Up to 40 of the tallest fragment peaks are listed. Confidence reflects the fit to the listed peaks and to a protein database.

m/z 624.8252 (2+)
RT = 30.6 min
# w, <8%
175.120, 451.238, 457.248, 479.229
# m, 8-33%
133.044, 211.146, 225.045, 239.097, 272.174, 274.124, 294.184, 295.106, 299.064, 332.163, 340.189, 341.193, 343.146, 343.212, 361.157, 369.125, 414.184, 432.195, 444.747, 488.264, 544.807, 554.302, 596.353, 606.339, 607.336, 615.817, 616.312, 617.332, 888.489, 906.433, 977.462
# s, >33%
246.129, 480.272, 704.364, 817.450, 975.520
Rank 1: C[+57.0215]LSALSHHAPR
Estimated confidence: high, 99%
Intensity explained: 74%
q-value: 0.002
Marked peaks: 133.044: a1, 175.120: y1, 246.129: a2, 272.174: y2, 274.124: b2, 343.146: b3-H2O, 343.212: y3, 361.157: b3, 414.184: b4-H2O, 432.195: b4, 444.747: y8++, 480.272: y4, 488.264: y9++, 544.807: y10++, 615.817: parent-H2O++, 616.312: parent-NH3++, 617.332: y5, 704.364: y6, 817.450: y7, 888.489: y8, 906.433: b8, 975.520: y9, 977.462: b9

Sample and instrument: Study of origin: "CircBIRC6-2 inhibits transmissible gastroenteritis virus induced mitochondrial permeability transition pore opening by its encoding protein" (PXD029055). Source species: Sus scrofa domesticus. Experimental condition: strain: IPEC-J2; material: cells; genotype: overexpression of Flag-BIRC6-236aa; treatment: TGEV infection; dose: 1 MOI; time: 12 h after infection. Proteins were proteolysed with trypsin. MS/MS on Orbitrap Fusion Lumos, fragmentation by HCD.